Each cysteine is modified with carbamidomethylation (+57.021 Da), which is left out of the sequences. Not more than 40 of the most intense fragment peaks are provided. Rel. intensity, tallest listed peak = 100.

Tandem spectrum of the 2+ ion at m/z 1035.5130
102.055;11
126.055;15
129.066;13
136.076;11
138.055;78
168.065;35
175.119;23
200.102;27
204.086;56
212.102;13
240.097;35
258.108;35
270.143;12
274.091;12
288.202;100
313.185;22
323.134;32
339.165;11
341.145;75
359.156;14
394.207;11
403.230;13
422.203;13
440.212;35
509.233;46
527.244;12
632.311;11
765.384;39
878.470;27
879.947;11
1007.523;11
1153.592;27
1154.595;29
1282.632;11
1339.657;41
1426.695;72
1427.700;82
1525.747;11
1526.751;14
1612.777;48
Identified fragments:
- 175.119: y1 +R
- 288.202: y2 +L
- 403.230: y3 +D
- 765.384: y6 +NTF
- 878.470: y7 +I
- 1153.592: y9 +FQ
- 1282.632: y10 +E
- 1339.657: y11 +G
- 1426.695: y12 +S
- 1525.747: y13 +V
- 1612.777: y14 +S
- 258.108: b2 +EQ
- 359.156: b3 +T
- 240.097: b2-H2O
- 341.145: b3-H2O
- 440.212: b4-H2O
- 527.244: b5-H2O
- 102.055: a1
- 1154.595: y9 13C
- 1427.700: y12 13C
- 1526.751: y13 13C
Leading candidate: EQTVSVSGEFQINTFDLR
Reliability: 99%
PTMs: none
Monoisotopic mass: 2069.0065 Da
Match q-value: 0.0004
Source protein: Lysosome-associated membrane glycoprotein 2 (LAMP2, A0A3Q2GWY0)
Location: 341-358
Order not shown by the fragments: E1-Q2, F10-Q11, N13-F15

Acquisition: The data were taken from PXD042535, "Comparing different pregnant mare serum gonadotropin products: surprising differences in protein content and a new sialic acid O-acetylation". The sample originates from Equus caballus. 50 µg of each product digested by modified FASP (3K MWCO filter, DTT reduction, iodoacetamide alkylation) with trypsin or GluC for 16 h, C18 ZipTip desalting; LC-MS/MS on Q Exactive. The sample: material: pregnant mare serum gonadotropin product; product: company D. Digestion of the proteins employed trypsin. The peptides were measured on Q Exactive.